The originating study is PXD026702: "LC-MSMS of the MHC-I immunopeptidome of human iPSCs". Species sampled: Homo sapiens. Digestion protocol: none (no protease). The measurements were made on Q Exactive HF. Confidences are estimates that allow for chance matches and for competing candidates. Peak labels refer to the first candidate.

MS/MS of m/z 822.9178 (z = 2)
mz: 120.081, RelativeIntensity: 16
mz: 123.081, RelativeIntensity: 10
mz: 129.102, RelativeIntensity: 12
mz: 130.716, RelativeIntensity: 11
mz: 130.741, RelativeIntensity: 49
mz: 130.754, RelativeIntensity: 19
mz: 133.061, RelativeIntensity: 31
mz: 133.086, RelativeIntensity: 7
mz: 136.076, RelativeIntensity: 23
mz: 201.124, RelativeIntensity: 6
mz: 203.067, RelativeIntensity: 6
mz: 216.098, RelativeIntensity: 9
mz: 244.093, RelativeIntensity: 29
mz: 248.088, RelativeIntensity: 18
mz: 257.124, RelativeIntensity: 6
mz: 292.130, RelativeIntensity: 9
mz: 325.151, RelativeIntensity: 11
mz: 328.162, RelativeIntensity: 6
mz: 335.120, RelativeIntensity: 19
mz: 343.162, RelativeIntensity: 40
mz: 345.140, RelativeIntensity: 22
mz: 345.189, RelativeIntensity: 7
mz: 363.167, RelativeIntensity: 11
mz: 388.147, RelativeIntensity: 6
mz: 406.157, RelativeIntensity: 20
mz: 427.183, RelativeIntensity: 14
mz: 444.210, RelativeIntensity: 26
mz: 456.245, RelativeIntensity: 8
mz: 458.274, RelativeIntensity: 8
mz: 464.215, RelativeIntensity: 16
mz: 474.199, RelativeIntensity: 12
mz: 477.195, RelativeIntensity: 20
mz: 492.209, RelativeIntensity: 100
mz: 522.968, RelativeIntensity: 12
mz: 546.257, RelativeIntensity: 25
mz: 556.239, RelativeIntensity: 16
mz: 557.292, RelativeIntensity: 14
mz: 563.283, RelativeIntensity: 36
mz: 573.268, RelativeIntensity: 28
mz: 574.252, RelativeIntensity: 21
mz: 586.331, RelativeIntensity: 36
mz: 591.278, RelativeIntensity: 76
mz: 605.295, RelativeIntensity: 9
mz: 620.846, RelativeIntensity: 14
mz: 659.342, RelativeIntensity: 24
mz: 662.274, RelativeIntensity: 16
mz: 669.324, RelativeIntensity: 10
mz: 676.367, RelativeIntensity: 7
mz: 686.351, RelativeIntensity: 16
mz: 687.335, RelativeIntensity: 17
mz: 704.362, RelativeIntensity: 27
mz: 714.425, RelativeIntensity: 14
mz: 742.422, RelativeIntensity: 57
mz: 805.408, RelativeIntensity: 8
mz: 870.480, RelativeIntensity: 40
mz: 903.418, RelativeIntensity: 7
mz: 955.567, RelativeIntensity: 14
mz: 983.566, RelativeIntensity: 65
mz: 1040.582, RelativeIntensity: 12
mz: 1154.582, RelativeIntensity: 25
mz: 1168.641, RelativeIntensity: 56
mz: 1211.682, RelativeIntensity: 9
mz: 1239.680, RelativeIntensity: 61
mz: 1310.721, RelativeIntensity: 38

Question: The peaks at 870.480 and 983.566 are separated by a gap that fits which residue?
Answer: The match is leucine or isoleucine (L/I): gap 113.086, residue mass 113.084.

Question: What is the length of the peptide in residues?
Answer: Peptide length = 17 residues.

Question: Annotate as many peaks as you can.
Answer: 133.061 = y1 +N; 248.088 = y2 +D; 335.120 = y3 +S; 406.157 = y4 +A; 477.195 = y5 +A; 662.274 = y7 +GQ; 903.418 = y10 +GAL; 345.189 = b3 +TSR; 458.274 = b4 +L; 586.331 = b5 +Q; 742.422 = b7 +GV; 870.480 = b9 +GA; 983.566 = b10 +L; 1040.582 = b11 +G; 1168.641 = b12 +Q; 1239.680 = b13 +A; 1310.721 = b14 +A; 388.147 = y4-H2O; 328.162 = b3-NH3; 714.425 = a7; 955.567 = a10; 1211.682 = a13; 257.124 = GQA internal; 345.140 = AASD internal

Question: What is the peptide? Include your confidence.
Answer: TSRLQGVGALGQAASDN - 99%